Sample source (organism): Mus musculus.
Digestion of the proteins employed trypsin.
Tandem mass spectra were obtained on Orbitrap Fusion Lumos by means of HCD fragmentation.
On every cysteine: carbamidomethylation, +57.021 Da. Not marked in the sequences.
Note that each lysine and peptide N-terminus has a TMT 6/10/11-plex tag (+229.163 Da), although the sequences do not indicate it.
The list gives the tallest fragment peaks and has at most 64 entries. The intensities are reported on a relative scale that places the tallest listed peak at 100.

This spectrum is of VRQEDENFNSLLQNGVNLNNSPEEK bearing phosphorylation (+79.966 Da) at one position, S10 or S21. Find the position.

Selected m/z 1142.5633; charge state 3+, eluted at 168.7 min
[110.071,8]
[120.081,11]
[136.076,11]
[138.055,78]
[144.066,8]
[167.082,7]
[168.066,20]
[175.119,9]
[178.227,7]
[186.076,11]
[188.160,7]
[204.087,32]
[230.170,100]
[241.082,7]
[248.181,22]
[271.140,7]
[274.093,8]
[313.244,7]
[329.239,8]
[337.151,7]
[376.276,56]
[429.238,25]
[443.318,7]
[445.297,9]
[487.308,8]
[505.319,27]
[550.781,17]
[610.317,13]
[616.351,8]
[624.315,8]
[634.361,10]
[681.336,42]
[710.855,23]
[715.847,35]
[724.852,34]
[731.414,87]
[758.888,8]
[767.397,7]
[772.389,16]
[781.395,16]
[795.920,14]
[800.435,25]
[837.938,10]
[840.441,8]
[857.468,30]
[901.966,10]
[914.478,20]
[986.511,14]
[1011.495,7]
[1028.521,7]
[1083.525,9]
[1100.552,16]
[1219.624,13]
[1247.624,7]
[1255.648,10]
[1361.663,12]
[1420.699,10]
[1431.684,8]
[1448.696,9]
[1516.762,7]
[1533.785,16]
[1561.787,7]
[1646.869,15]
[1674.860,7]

It is S21, and not S10, that fits b10²⁺ at 724.852, b11²⁺ at 781.395 and b12²⁺ at 837.938. The modification sits at S21, so the peptide is VRQEDENFNSLLQNGVNLNNS[+79.9663]PEEK.

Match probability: 99%
Peak labels: 376.276: y1; 505.319: y2; 634.361: y3; 731.414: y4; 329.239: b1; 857.468: b5; 429.238: b5²⁺; 986.511: b6; 1100.552: b7; 550.781: b7²⁺; 1247.624: b8; 624.315: b8²⁺; 1361.663: b9; 681.336: b9²⁺; 1448.696: b10; 724.852: b10²⁺; 1561.787: b11; 781.395: b11²⁺; 1674.860: b12; 837.938: b12²⁺; 901.966: b13²⁺; 487.308: y2-H2O; 616.351: y3-H2O; 800.435: y5-H3PO4; 914.478: y6-H3PO4; 1028.521: y7-H3PO4; 1255.648: y9-H3PO4; 840.441: b5-NH3; 1083.525: b7-NH3; 715.847: b10-H2O²⁺; 772.389: b11-H2O²⁺; 1219.624: a8; 1420.699: a10; 1533.785: a11; 1646.869: a12; 271.140: int. NGV; 120.081: immonium F; 230.170: whole tag